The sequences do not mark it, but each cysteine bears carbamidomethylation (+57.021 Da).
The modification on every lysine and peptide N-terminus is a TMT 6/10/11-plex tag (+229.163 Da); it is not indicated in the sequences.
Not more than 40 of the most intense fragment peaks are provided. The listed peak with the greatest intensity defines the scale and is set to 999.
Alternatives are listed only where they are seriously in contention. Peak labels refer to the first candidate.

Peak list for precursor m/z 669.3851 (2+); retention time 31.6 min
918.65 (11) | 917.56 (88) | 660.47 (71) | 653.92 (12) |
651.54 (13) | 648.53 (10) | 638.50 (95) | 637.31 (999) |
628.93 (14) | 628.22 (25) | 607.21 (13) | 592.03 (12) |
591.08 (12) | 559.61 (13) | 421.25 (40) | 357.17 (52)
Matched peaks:
m/z 421.25: y3+ +VM(ox)R
m/z 917.56: b4+
m/z 660.47: parent-H2O++
m/z 918.65: b4+ M+1
Suggested sequence: KQSDVM(ox)R
Match probability: 60%
Competing matches: none close

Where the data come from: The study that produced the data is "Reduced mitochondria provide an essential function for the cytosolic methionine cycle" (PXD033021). The sample originates from Paratrimastix pyriformis. Experimental condition: material: cells; tmt channels: differential centrifugation subcellular fractions (LOPIT). Proteolytic enzyme: trypsin. Spectra were acquired by CID fragmentation; the instrument was Orbitrap Fusion. Fragments were measured at unit resolution, so match them within 0.5 m/z.